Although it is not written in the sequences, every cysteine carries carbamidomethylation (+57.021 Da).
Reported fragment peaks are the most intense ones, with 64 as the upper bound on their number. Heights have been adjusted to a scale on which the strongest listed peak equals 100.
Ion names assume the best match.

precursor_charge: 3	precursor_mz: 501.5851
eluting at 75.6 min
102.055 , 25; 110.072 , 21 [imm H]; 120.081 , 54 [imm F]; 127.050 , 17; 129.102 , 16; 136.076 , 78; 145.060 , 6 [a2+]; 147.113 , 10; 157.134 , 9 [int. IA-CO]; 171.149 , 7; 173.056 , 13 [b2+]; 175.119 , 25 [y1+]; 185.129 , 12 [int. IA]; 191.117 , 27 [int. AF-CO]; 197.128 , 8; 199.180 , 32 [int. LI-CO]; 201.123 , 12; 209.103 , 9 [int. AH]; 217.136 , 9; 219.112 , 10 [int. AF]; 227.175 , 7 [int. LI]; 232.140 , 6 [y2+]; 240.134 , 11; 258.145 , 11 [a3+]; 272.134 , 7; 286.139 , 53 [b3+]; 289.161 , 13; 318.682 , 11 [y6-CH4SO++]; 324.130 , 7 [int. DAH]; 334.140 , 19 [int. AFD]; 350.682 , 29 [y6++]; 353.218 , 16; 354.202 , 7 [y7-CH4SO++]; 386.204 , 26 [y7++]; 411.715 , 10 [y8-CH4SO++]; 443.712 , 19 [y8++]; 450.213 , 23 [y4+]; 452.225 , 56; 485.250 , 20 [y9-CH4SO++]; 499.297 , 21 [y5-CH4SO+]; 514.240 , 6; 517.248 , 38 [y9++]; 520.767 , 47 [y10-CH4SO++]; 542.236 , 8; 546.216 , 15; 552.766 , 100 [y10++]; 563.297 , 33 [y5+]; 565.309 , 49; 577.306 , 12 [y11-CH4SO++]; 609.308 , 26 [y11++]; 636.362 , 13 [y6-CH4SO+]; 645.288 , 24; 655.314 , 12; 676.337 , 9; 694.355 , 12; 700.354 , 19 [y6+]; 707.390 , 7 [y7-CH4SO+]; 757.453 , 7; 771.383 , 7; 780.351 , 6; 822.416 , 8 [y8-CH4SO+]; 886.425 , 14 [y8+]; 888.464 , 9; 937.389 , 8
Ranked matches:
1. GDLIAFDAHLAM[+15.9949]GR (99%)
Modifications: oxidation on M12 | Calculated monoisotopic mass: 1501.7347 Da | Precursor error: -0.8 ppm | Matched intensity: 64% | Cleavages seen: 11 of 13 | Source protein: EF-hand domain-containing protein (AXG93_4620s1440, A0A176VWZ9) | Residues the ladder does not order: G1-D2, A11-M12

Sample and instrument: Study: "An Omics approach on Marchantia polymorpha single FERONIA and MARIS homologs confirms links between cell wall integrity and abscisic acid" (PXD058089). The sample material stems from Marchantia polymorpha. Experimental condition: run type: fraction series; material: thallus with rhizoids; pooled conditions: Tak-1, Tak-2, Mpfer-1, Mpmri-1; extract: strong cation exchange fractionation; fraction: SCX fraction 8. The proteins underwent trypsin digestion. Fragmentation: HCD; instrument: Q Exactive Plus.